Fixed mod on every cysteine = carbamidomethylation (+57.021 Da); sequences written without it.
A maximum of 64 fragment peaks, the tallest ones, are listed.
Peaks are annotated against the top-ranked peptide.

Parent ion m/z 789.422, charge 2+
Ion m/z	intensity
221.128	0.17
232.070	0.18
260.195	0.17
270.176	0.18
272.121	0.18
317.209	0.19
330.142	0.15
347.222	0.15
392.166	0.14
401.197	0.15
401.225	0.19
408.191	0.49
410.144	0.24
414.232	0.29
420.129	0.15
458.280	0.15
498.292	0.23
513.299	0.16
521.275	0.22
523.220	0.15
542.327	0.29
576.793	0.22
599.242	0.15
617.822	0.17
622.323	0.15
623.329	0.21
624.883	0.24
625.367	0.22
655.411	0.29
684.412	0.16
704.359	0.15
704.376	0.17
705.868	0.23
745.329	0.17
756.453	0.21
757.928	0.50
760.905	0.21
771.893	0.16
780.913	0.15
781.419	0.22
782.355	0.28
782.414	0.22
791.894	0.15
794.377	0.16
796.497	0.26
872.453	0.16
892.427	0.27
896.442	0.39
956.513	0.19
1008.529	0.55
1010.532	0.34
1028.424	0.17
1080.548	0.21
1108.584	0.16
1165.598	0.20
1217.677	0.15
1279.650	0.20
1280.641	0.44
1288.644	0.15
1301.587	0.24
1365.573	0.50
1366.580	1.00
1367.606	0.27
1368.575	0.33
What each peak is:
y3+ +M[+15.9949]NK 408.19
y4+ +L 521.28
y5+ +T 622.32
y6+ +C 782.36
y8+ +IL 1008.53
y11+ +DGV 1279.65
y12++ +K 704.38
y13++ +L 760.91
b4+ 414.23
b8+ 796.50
b9+ +C 956.51
prec-NH3++ 780.91
prec-NH3++ M+1 781.42
Top hit: GLKDGVILCTLM[+15.9949]NK, probability 99%
PTMs: oxidation on M12 | Formula: C67H120N18O21S2 | Species: Mus musculus | Order not fixed by the main ion series: G5-V6, M12-K14

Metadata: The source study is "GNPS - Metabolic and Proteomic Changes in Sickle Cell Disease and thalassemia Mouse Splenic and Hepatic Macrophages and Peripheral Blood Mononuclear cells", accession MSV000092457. The sample originates from Mus musculus. The digest was prepared with trypsin. These spectra were measured on timsTOF Pro 2.